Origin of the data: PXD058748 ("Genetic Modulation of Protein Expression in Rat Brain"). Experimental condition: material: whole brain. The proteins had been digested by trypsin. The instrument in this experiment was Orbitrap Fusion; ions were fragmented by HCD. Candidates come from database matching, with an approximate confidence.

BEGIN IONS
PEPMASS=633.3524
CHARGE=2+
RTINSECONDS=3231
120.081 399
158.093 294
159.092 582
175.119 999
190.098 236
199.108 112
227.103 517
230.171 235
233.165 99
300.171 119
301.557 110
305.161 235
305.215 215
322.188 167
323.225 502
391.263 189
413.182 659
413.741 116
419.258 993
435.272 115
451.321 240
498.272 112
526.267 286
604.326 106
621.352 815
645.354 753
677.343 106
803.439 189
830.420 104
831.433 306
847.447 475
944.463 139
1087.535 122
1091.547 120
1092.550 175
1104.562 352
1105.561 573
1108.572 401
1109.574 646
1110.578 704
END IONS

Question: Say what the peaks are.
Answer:
mz,ion
120.081,imm F
158.093,y1-NH3+
159.092,imm W
175.119,y1+
199.108,internal PE-CO
227.103,internal PE
300.171,internal WL
305.161,y2-NH3+
305.215,whole tag
322.188,y2+
391.263,a1+
413.182,internal PEW
419.258,b1+
435.272,y3+
526.267,internal PEWL
604.326,y4-NH3+
621.352,y4+
645.354,b3+
803.439,a4+
830.420,y6-NH3+
831.433,b4+
847.447,y6+

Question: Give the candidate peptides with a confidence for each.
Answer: [TMTpro]-NPEWLFR, 98%

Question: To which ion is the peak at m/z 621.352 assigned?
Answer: m/z 621.352 represents y4+, namely the last 4 residues (WLFR), charge 1+.

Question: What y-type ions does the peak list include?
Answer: y1, y2, y3, y4 and y6.

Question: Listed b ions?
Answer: b1, b3 and b4.